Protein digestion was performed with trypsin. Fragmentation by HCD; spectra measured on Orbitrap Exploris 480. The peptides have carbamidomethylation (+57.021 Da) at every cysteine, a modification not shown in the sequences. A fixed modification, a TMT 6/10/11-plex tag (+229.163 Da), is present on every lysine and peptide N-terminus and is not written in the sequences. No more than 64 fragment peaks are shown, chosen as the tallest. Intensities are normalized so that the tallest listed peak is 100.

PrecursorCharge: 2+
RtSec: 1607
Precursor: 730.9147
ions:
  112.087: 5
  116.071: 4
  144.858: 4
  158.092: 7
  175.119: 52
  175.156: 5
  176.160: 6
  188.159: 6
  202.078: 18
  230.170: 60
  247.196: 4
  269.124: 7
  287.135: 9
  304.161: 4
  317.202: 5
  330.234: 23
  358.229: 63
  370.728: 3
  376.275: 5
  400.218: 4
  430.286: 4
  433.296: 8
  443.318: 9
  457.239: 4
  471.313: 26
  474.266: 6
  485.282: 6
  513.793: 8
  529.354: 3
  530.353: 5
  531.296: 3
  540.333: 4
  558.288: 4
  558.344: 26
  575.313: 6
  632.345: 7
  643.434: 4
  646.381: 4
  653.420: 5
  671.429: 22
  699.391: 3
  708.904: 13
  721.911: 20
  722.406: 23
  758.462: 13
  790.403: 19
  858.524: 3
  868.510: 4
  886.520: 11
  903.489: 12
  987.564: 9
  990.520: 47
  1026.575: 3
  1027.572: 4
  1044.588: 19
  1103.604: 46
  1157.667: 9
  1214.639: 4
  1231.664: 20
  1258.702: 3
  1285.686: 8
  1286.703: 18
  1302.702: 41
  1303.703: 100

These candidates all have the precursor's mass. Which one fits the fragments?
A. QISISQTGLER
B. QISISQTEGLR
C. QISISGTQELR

Choice A (QISISQTGLER). The b and y ions that match come to 18 for A, 15 for B and 12 for C.

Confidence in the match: very strong, 99%
Peak labels:
b1	358.229
cleaved tag	230.170
y1	175.119
y9	990.520
y10	1103.604
b2	471.313
b3	558.344
a1	330.234
precursor-NH3++	722.406
b4	671.429
precursor-H2O++	721.911
b8	1044.588
y7	790.403
b10	1286.703
b5	758.462
y8	903.489
b6	886.520
b7	987.564
b9	1157.667
y2-NH3	287.135
a2	443.318
y1-NH3	158.092
y4	474.266
y5	575.313
b4-H2O	653.420
a3	530.353
imm(R-NH3)	112.087
b6-H2O	868.510
a4	643.434
y3-NH3	400.218
y5-NH3	558.288
y4-NH3	457.239
b3-H2O	540.333
y2	304.161
a6	858.524
b8-H2O	1026.575